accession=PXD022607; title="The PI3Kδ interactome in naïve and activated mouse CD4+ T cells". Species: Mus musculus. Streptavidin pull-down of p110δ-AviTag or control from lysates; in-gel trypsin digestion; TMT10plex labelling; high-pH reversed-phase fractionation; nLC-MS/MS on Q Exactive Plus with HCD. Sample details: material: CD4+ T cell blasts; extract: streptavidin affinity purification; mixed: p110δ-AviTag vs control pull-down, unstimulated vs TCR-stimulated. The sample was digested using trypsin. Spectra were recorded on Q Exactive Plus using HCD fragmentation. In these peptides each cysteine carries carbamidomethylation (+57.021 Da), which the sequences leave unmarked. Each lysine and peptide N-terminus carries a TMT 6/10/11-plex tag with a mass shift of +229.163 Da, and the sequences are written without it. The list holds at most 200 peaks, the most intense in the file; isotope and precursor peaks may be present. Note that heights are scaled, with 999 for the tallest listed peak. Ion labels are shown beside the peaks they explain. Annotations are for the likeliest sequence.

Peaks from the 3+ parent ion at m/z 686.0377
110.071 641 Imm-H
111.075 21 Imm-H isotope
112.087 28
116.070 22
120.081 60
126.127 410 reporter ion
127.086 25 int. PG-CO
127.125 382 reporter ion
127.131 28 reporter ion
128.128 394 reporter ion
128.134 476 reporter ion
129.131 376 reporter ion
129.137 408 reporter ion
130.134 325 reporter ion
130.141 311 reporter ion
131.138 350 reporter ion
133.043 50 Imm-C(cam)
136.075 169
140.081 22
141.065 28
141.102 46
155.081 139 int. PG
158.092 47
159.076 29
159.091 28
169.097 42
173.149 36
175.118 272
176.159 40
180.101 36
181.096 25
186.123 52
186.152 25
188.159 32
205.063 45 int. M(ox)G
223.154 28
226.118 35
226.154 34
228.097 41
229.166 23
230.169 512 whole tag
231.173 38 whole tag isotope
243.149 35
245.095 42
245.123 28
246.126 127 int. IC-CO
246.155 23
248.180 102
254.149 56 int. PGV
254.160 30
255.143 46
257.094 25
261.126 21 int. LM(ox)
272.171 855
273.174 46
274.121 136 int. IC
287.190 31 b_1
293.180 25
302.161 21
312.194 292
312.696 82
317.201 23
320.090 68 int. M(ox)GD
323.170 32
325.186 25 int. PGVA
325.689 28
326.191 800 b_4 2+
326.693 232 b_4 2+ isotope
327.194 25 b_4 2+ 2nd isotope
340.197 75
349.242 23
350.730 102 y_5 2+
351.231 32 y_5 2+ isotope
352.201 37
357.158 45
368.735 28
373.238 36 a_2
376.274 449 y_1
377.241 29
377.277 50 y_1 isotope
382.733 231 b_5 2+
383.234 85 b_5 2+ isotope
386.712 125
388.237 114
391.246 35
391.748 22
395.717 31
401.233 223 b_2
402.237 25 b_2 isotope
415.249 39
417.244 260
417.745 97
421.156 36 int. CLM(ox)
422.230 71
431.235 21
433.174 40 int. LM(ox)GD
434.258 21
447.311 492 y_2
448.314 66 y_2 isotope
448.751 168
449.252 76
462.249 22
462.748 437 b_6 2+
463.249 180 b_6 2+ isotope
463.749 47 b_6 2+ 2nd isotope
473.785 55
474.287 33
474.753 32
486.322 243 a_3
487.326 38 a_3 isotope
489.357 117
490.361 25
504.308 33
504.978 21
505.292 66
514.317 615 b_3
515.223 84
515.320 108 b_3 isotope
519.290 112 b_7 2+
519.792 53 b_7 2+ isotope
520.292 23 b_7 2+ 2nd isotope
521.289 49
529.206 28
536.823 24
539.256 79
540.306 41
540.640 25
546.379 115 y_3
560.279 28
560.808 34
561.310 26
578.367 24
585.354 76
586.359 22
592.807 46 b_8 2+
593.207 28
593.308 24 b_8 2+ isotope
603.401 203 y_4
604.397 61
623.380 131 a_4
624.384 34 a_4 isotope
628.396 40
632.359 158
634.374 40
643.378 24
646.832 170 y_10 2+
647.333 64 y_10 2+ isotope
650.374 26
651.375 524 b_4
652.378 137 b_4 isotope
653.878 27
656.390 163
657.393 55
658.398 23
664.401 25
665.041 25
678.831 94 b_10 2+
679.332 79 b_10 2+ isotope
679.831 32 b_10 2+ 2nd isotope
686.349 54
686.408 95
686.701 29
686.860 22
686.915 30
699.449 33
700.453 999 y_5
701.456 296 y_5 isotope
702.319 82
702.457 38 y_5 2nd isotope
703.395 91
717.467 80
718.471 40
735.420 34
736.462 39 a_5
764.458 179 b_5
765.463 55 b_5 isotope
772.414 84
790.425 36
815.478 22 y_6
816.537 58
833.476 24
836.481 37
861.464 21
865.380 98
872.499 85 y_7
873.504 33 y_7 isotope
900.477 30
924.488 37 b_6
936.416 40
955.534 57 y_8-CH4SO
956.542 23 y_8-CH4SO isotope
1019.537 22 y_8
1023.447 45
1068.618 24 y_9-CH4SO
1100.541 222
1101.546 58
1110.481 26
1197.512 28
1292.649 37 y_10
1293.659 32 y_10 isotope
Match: GNIHICLM(ox)GDPGVAK, 99%
Mods: oxidation on M8 | Elemental formula: C83[13C]8H152N22[15N]2O25S2 | Theoretical neutral mass: 2055.1011 Da | Precursor error: -4.8 ppm | Bond coverage: 14 of 14 | Organism: Mus musculus | Residues the ladder does not order: none